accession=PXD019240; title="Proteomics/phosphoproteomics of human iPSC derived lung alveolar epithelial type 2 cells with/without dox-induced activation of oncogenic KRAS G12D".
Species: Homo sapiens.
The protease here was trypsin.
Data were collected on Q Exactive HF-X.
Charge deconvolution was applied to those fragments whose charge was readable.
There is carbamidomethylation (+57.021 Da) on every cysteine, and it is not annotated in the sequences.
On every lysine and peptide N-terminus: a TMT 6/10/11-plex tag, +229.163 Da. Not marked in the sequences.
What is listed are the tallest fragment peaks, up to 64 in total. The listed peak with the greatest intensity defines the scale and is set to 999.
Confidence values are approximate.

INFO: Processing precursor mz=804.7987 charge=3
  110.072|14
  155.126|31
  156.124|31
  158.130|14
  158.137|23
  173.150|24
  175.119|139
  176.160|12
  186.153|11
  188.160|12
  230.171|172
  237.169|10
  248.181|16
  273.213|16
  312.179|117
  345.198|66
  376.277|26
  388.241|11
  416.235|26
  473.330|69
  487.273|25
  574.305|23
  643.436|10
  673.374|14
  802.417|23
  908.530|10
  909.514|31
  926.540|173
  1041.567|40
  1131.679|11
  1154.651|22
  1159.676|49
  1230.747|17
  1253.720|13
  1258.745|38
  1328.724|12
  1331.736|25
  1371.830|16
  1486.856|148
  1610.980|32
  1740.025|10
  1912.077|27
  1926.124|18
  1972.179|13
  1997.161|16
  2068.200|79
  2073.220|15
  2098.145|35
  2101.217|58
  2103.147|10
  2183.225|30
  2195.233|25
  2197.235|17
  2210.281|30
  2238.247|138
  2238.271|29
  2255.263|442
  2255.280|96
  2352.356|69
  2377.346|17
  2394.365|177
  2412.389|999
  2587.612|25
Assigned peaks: 175.119 y(1) | 312.179 y(2) | 926.540 y(5) | 1041.567 y(6) | 1154.651 y(7) | 1253.720 y(8) | 1610.980 y(9) | 1740.025 y(10) | 1926.124 y(12) | 1997.161 y(13) | 2068.200 y(14) | 345.198 b(1) | 416.235 b(2) | 487.273 b(3) | 574.305 b(4) | 673.374 b(5) | 802.417 b(6) | 1159.676 b(7) | 1258.745 b(8) | 1371.830 b(9) | 1486.856 b(10) | 1972.179 b(12) | 2101.217 b(13) | 2238.271 b(14) | 908.530 y(5)-H2O | 909.514 y(5)-NH3 | 388.241 a(2) | 1131.679 a(7) | 1230.747 a(8) | 2073.220 a(13) | 2210.281 a(14) | 2412.389 p | 110.072 Imm-H | 230.171 intact tag
Candidate peptides: {"DAASVEKVLDQKEHR": "99%"}
Mods: only the fixed ones; Theoretical neutral mass: 2411.3741 Da; Precursor error: +0.1 ppm; Matched intensity: 63%; Backbone bonds with an ion: 13 of 14; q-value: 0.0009; Protein match: Heterogeneous nuclear ribonucleoprotein A/B (HNRNPAB, Q99729); Protein positions: 119-133; Protein's organism: Homo sapiens; Measured neutral mass: 2411.374 Da; Order not fixed by the main ion series: Q11-K12